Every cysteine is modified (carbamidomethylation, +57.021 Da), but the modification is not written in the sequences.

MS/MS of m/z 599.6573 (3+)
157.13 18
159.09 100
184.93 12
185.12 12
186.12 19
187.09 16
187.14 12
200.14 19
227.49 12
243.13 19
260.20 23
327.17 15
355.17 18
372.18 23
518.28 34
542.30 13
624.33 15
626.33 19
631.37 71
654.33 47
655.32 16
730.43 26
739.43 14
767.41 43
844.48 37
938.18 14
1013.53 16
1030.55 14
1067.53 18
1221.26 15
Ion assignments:
260.20 → y2
518.28 → y4
631.37 → y5
730.43 → y6
844.48 → y7
1030.55 → y8
654.33 → b5
767.41 → b6
1067.53 → b8
1013.53 → y8-NH3
626.33 → a5
243.13 → int LE
372.18 → int LEE
159.09 → immonium W
Candidate peptides:
1) LPEQWLWNVLEEIK 98%
Chemical formula: C86H129N19O23 | Cleavages seen: 7 of 13 | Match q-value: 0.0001 | Precursor neutral mass: 1795.950 Da

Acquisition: Taxonomy: Cricetulus griseus. Recorded for this sample: strain: CHO-K1 (monoclonal antibody producing); material: cells; medium: SFM-II; treatment: 37 °C (no shift). Proteins were proteolysed with trypsin. Instrument: Orbitrap Eclipse (fragmentation by HCD).